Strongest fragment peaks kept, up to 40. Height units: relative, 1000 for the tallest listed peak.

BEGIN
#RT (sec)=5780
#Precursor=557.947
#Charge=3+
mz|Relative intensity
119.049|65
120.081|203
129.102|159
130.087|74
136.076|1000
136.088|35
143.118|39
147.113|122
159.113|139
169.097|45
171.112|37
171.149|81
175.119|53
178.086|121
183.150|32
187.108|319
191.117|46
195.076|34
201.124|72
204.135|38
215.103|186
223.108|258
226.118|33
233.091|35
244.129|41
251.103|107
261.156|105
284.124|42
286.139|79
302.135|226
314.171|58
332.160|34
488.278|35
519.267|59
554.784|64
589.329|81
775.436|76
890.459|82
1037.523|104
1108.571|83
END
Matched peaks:
ion	m/z
y(1) +K	147.113
y(2) +N	261.156
y(4) +NI	488.278
y(5) +T	589.329
y(6) +K(+58.01)	775.436
y(7) +D	890.459
y(8) +F	1037.523
y(8) 2+	519.267
y(9) +A	1108.571
y(9) 2+	554.784
b(2) +YS	251.103
y(1)-H2O	129.102
y(1)-NH3	130.087
y(2)-NH3	244.129
b(2)-H2O	233.091
b(3)-H2O	332.160
a(2)	223.108
int VA-CO	143.118
int SV-CO	159.113
int SV-H2O	169.097
int VA	171.112
int SV	187.108
int VD	215.103
int DVA	286.139
int DK(+58.01)	302.135
int VDV	314.171
imm. F	120.081
imm. Y	136.076
Possible peptides:
* YSVDVAFDK(+58.01)TNINK (prob. 75%)
Neutral mass: 1670.819 Da

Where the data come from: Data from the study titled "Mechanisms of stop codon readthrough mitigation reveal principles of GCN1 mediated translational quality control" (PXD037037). Species listed for the study: Caenorhabditis elegans and Homo sapiens. The peptides result from digestion with trypsin. The spectra come from Q Exactive HF, and fragmentation was by HCD.